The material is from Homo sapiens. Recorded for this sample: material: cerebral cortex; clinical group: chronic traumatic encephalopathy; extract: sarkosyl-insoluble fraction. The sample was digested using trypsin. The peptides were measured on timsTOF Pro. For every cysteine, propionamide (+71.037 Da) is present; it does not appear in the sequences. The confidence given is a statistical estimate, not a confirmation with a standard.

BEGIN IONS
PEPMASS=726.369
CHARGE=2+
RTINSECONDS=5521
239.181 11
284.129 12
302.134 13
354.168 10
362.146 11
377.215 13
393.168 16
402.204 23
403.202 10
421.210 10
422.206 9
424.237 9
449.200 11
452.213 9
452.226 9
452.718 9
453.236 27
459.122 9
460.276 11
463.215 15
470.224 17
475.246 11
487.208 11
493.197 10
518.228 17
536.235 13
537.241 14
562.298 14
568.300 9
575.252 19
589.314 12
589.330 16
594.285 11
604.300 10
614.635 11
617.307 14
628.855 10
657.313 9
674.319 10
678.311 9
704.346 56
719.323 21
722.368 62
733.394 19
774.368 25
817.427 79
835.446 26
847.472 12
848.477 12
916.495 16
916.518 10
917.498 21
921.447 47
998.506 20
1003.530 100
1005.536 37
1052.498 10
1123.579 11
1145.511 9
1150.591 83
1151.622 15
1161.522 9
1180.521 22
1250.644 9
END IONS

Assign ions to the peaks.
b3 = 302.134; a4 = 421.210; b4 = 449.200; y4 = 460.276; b5-H2O = 518.228; b5 = 536.235; y5 = 589.314; y6 = 704.346; y7 = 817.427; y8 = 916.495; y9 = 1003.530; y10 = 1150.591

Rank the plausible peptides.
N[Deamidated]SVFSVLDEEIAK
ID confidence: 90%